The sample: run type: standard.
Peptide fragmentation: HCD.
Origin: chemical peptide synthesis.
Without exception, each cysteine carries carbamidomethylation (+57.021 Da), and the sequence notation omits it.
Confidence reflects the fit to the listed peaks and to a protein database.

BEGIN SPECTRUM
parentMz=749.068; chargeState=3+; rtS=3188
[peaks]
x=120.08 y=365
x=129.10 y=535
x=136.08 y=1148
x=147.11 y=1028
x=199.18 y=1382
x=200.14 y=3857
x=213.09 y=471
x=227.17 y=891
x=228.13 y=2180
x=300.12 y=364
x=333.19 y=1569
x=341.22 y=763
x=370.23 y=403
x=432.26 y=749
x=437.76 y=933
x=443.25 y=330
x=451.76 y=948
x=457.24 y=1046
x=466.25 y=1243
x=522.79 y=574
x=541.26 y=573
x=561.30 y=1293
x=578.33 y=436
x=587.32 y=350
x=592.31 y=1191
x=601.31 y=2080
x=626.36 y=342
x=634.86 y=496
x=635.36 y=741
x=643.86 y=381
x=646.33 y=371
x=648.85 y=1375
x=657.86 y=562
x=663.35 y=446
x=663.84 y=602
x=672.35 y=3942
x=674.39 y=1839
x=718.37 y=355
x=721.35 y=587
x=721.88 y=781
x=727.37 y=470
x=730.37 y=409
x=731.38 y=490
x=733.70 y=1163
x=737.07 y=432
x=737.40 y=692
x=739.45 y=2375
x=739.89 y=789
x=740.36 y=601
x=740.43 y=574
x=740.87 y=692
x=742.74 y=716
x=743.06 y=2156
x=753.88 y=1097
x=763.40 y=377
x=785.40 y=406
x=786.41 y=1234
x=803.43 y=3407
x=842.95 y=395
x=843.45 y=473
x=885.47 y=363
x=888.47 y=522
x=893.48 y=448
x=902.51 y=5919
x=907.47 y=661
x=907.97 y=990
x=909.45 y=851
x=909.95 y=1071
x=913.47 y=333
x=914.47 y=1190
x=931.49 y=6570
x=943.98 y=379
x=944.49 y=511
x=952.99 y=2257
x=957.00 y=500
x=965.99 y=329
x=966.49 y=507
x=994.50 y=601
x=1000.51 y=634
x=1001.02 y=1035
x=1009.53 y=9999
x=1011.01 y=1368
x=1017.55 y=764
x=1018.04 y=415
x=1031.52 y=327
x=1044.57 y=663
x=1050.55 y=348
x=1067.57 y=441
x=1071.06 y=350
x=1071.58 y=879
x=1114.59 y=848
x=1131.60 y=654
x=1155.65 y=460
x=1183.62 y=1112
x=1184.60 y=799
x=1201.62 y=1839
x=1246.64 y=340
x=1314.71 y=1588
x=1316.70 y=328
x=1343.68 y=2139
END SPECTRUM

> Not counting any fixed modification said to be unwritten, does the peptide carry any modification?
No, there is none to report.

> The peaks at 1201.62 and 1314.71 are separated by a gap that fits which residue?
The gap is 113.09, which matches leucine or isoleucine (L/I), residue mass 113.08.

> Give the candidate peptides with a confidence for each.
- NLLERIYPDSIQELEVWK (confident, 99%)

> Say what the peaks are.
m/z 147.11: y1
m/z 333.19: y2
m/z 432.26: y3
m/z 561.30: y4
m/z 674.39: y5
m/z 803.43: y6
m/z 931.49: y7
m/z 466.25: y7^2
m/z 1044.57: y8
m/z 522.79: y8^2
m/z 1131.60: y9
m/z 1246.64: y10
m/z 1343.68: y11
m/z 672.35: y11^2
m/z 753.88: y12^2
m/z 888.47: y14^2
m/z 952.99: y15^2
m/z 1009.53: y16^2
m/z 228.13: b2
m/z 341.22: b3
m/z 626.36: b5
m/z 739.45: b6
m/z 370.23: b6^2
m/z 902.51: b7
m/z 451.76: b7^2
m/z 1114.59: b9
m/z 1201.62: b10
m/z 601.31: b10^2
m/z 1314.71: b11
m/z 657.86: b11^2
m/z 721.88: b12^2
m/z 786.41: b13^2
m/z 842.95: b14^2
m/z 907.47: b15^2
m/z 957.00: b16^2
m/z 129.10: y1-H2O
m/z 913.47: y7-H2O
m/z 914.47: y7-NH3
m/z 457.24: y7-H2O^2
m/z 663.35: y11-H2O^2
m/z 663.84: y11-NH3^2
m/z 943.98: y15-H2O^2
m/z 944.49: y15-NH3^2
m/z 1001.02: y16-NH3^2
m/z 885.47: b7-NH3
m/z 443.25: b7-NH3^2
m/z 1183.62: b10-H2O
m/z 1184.60: b10-NH3
m/z 592.31: b10-H2O^2
m/z 648.85: b11-H2O^2
m/z 200.14: a2
m/z 743.06: p-H2O^3
m/z 199.18: internal-LL-CO
m/z 213.09: internal-PD
m/z 227.17: internal-LL
m/z 300.12: internal-PDS
m/z 541.26: internal-PDSIQ
m/z 136.08: imm Y
m/z 843.45: b14^2+i
m/z 907.97: b15^2+i

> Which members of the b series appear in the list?
b2, b3, b5, b6, b7, b9, b10, b11, b12, b13, b14, b15 and b16.